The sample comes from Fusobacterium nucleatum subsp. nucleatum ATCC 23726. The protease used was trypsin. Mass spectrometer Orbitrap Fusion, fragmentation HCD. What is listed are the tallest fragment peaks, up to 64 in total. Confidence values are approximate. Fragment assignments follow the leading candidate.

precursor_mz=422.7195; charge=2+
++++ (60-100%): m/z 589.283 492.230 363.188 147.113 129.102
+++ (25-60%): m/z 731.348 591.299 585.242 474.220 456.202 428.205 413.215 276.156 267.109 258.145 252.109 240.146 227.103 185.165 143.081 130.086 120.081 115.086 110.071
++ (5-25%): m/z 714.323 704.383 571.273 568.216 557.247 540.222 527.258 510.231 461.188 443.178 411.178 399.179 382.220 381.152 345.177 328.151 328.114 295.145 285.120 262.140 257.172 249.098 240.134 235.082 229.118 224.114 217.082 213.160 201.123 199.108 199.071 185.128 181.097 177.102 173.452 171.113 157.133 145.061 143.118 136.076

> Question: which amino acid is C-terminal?
The residue is lysine (K).

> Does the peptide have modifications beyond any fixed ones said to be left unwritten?
No.

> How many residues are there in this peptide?
7 residues long.

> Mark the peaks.
110.071 [imm. H], 120.081 [imm. F], 129.102 [y1-H2O], 130.086 [y1-NH3], 143.118 [a2], 147.113 [y1], 171.113 [b2], 258.145 [y2-H2O], 276.156 [y2], 381.152 [NHE internal], 399.179 [FNH internal], 413.215 [y3], 456.202 [GFNH internal], 510.231 [y4-NH3], 527.258 [y4], 714.323 [y6-NH3], 731.348 [y6]

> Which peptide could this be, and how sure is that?
IGFNHEK - almost certain, 99%

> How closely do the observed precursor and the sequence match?
m/z calculated: 422.7192. Resulting error: +0.6 ppm.

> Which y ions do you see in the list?
y1, y2, y3, y4 and y6.